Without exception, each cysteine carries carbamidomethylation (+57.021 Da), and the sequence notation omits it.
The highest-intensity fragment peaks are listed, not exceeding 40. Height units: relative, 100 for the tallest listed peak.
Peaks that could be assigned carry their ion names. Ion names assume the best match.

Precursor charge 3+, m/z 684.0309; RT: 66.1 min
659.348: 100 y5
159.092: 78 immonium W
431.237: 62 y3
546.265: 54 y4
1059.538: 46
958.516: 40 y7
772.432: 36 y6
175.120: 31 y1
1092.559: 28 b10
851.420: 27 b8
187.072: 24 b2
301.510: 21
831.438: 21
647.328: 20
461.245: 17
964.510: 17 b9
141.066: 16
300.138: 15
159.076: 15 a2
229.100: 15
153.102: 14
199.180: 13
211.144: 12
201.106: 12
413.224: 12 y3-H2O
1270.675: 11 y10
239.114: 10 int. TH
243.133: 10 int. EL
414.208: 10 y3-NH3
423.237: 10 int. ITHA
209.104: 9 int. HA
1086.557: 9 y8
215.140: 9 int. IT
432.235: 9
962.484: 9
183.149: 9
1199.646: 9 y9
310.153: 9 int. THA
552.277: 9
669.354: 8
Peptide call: GELEITHAIQWLIDQQR
Estimated probability: 99%
Alternatives: nothing close
Formula: C91H144N26O28 | Calculated mass: 2049.0643 Da | Precursor mass error: +3.2 ppm | Backbone bonds with an ion: 10 of 16 | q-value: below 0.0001 | Precursor neutral mass: 2049.071 Da | Order not fixed by the main ion series: G1-E2, L3-H7

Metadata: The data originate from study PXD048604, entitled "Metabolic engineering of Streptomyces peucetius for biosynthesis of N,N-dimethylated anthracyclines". Sample species: Streptomyces peucetius subsp. caesius. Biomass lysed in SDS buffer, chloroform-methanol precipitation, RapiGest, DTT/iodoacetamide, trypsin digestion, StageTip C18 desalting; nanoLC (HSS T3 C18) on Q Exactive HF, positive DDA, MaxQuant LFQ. Proteolysis: trypsin. Which instrument and fragmentation? Q Exactive HF and HCD.